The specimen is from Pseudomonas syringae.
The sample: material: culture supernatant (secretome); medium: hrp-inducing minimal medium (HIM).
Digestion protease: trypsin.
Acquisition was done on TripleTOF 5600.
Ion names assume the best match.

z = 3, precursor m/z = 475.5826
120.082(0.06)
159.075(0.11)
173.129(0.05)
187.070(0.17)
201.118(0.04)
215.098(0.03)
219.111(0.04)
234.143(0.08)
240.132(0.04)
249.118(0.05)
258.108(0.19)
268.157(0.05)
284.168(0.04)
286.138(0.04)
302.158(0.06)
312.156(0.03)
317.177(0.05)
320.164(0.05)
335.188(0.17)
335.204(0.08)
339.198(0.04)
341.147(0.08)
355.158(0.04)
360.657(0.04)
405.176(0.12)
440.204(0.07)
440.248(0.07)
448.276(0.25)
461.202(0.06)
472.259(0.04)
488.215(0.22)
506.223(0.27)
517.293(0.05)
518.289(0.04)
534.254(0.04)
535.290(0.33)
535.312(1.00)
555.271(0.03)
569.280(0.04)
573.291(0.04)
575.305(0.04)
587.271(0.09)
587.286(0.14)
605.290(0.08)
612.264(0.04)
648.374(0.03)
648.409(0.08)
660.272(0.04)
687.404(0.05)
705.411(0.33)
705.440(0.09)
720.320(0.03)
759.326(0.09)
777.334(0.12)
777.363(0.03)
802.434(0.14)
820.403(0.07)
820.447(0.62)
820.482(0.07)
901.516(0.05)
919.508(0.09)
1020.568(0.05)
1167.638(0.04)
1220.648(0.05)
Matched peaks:
| m/z | ion |
|---|---|
| 120.082 | imm F |
| 159.075 | a2 |
| 187.070 | b2 |
| 219.111 | int(AF) |
| 234.143 | y2 |
| 258.108 | b3 |
| 268.157 | y5++ |
| 286.138 | int(DGL) |
| 317.177 | y3-H2O |
| 335.188 | y3 |
| 405.176 | b4 |
| 448.276 | y4 |
| 488.215 | b5-H2O |
| 506.223 | b5 |
| 517.293 | y5-H2O |
| 518.289 | y5-NH3 |
| 535.312 | y5 |
| 575.305 | y11-H2O++ |
| 587.286 | b6-H2O |
| 605.290 | b6 |
| 687.404 | y7-H2O |
| 705.411 | y7 |
| 720.320 | b7 |
| 759.326 | b8-H2O |
| 777.334 | b8 |
| 802.434 | y8-H2O |
| 820.447 | y8 |
| 919.508 | y9 |
| 1020.568 | y10 |
| 1167.638 | y11 |
| 1220.648 | y12-H2O |
Best hit: DAAFTVDGLSLTSK
Confidence: 99%
Elemental formula: C62H101N15O23; Theoretical neutral mass: 1423.7195 Da; Error: +4.6 ppm; Cleavages seen: 11 of 13; Observed mass: 1423.726 Da; Stretches of unproven order: D1-A2, S13-K14